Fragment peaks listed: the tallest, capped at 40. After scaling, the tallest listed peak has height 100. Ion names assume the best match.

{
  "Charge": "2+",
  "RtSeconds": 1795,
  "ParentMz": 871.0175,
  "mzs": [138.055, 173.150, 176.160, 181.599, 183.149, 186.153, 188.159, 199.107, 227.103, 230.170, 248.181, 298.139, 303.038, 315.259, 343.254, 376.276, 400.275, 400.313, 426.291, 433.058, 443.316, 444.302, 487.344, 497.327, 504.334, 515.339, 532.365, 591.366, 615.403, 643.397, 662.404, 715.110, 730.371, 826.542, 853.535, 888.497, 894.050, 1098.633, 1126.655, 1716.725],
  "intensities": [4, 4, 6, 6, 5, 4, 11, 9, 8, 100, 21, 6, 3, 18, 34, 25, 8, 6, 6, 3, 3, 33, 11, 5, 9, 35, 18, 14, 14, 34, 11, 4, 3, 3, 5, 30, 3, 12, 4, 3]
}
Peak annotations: {"whole tag": 230.170, "b3": 515.339, "b1": 343.254, "b4": 643.397, "b2": 444.302, "y6": 888.497, "y1": 376.276, "a1": 315.259, "a4": 615.403, "y3": 591.366, "y8": 1098.633, "y4": 662.404, "a3": 487.344, "y2": 504.334, "PE-CO internal": 199.107, "PE internal": 227.103, "PEA internal": 298.139, "b2-H2O": 426.291, "b6": 853.535, "b3-H2O": 497.327}
Putative peptide: [+229.1629]-LTAQPLPEASQK[+229.1629] (secure, 99%)
Modified residues: a TMT 6/10/11-plex tag on the N-terminus and a TMT 6/10/11-plex tag on K12 | Precursor neutral mass: 1740.020 Da | Order not fixed by the main ion series: P5-L6, P7-E8

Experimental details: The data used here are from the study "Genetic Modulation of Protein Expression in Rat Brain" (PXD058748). In terms of species, the sample is from Rattus norvegicus. Experimental condition: material: whole brain. Proteins were proteolysed with trypsin. The spectra come from Orbitrap Fusion, and fragmentation was by HCD.